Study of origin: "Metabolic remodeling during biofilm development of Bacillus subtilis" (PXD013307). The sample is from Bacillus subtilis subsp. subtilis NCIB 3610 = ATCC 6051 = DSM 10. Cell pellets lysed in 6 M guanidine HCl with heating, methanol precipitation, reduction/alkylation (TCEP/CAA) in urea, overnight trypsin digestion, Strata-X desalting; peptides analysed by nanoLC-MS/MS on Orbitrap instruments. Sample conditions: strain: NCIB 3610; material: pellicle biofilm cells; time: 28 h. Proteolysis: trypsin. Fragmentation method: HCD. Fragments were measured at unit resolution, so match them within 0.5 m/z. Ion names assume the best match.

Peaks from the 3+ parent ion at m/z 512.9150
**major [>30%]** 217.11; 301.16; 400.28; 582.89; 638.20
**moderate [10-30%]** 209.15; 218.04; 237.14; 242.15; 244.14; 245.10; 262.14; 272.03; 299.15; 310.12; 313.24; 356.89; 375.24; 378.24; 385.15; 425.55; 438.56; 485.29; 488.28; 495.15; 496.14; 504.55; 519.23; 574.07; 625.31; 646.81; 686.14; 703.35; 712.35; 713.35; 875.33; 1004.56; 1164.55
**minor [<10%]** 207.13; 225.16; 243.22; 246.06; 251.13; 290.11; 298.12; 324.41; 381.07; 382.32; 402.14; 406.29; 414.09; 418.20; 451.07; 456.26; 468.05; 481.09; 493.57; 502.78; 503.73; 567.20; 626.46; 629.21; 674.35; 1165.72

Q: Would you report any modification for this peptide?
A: Yes. What should be reported: carbamidomethylation on C4.

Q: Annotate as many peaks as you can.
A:
- 262.14: y2 +SR
- 375.24: y3 +I
- 488.28: y4 +L
- 625.31: y5 +H
- 313.24: y5++
- 712.35: y6 +S
- 356.89: y6++
- 875.33: y7 +Y
- 1004.56: y8 +E
- 502.78: y8++
- 1164.55: y9 +C(cam)
- 582.89: y9++
- 646.81: y10++ +Q
- 703.35: y11++ +L
- 638.20: b10++
- 244.14: y2-H2O
- 629.21: b10-H2O++
- 217.11: a2
- 245.10: b2 or y2-NH3
- 626.46: y5 13C
- 713.35: y6 13C
- 1165.72: y9 13C

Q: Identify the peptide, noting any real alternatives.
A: MLQC(cam)EYSHLISR (high)

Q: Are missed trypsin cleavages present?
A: None were missed.

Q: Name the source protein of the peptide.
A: Polyketide synthase PksJ (pksJ, P40806), residues 4099 to 4110.

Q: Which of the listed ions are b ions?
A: b10.